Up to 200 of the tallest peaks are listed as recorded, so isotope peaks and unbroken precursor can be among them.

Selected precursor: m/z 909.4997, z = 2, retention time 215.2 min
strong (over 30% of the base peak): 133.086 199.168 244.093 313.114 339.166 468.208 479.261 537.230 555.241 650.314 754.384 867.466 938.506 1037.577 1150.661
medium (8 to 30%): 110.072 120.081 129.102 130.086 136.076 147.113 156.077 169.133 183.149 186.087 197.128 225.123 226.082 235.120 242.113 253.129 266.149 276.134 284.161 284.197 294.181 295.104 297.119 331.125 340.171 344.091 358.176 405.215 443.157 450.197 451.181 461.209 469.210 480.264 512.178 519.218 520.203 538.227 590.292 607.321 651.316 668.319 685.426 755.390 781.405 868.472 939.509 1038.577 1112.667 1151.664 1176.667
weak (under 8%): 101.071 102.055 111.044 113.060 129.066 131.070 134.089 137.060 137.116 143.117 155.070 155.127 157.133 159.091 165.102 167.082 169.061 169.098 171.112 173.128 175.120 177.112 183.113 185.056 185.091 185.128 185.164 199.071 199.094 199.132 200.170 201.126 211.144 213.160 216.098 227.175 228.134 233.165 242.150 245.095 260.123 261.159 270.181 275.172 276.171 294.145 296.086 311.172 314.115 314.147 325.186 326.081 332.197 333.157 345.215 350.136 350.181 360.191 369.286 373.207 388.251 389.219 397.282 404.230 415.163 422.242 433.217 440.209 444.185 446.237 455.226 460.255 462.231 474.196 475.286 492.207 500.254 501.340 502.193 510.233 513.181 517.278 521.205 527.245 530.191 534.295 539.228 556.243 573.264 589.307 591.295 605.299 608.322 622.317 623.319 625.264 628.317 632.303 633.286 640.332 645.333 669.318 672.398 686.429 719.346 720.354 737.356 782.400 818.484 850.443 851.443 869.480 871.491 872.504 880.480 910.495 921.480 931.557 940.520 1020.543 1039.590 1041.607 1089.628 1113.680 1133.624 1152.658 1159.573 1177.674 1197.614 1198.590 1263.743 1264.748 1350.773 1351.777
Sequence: (pyro)-QLNESIIVALFQGQFK
Probability correct: 99%
Monoisotopic mass: 1816.9723 Da; Intensity explained: 67%; Bonds covered: 14 of 15; Measured neutral mass: 1816.985 Da
Peak identities: 101.07 -> imm. Q, 102.06 -> imm. E, 120.08 -> imm. F, 129.10 -> y1-H2O, 130.09 -> y1-NH3, 143.12 -> internal-VA-CO, 147.11 -> y1, 157.13 -> internal-AL-CO, 171.11 -> internal-VA, 185.13 -> internal-AL, 185.16 -> internal-IV-CO, 186.09 -> internal-QG, 197.13 -> a2, 213.16 -> internal-IV, 216.10 -> internal-NE-CO, 225.12 -> b2, 226.08 -> internal-NE-H2O, 227.18 -> internal-II, 228.13 -> internal-LN, 233.17 -> internal-LF-CO, 244.09 -> internal-NE, 245.10 -> internal-NE+i, 261.16 -> internal-LF, 276.13 -> internal-FQ, 276.17 -> y2-H2O, 284.20 -> internal-IVA, 294.18 -> y2, 311.17 -> a3, 313.11 -> internal-NES-H2O, 314.12 -> internal-NES-H2O+i, 314.15 -> internal-QGQ, 331.13 -> internal-NES, 332.20 -> internal-ALF, 333.16 -> internal-FQG, 339.17 -> b3, 340.17 -> b3+i, 389.22 -> internal-LFQ, 397.28 -> internal-IIVA, 404.23 -> y3-H2O, 405.22 -> y3-NH3, 422.24 -> y3, 446.24 -> internal-LFQG, 450.20 -> b4-H2O, 451.18 -> b4-NH3, 460.26 -> internal-ALFQ, 462.23 -> y4-NH3, 468.21 -> b4, 469.21 -> b4+i, 479.26 -> y4, 480.26 -> y4+i, 527.25 -> a5, 537.23 -> b5-H2O, 555.24 -> b5, 556.24 -> b5+i, 590.29 -> y5-NH3, 591.30 -> y5-NH3+i, 607.32 -> y5, 608.32 -> y5+i, 640.33 -> a6, 650.31 -> b6-H2O, 651.32 -> b6-H2O+i, 668.32 -> b6, 669.32 -> b6+i, 737.36 -> y6-NH3, 754.38 -> y6, 755.39 -> y6+i, 781.41 -> b7, 850.44 -> y7-NH3, 851.44 -> y7-NH3+i, 867.47 -> y7, 868.47 -> y7+i, 869.48 -> y7+2i, 880.48 -> b8, 921.48 -> y8-NH3, 938.51 -> y8, 939.51 -> y8+i, 940.52 -> y8+2i, 1020.54 -> y9-NH3, 1037.58 -> y9, 1038.58 -> y9+i, 1133.62 -> y10-NH3, 1150.66 -> y10, 1151.66 -> y10+i, 1152.66 -> y10+2i, 1263.74 -> y11, 1264.75 -> y11+i, 1350.77 -> y12, 1351.78 -> y12+i

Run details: Source organism: Homo sapiens. Experimental condition: material: breast tumour tissue (FFPE) spiked with super-SILAC mix. The enzyme used for digestion was trypsin. Precursors were fragmented using HCD.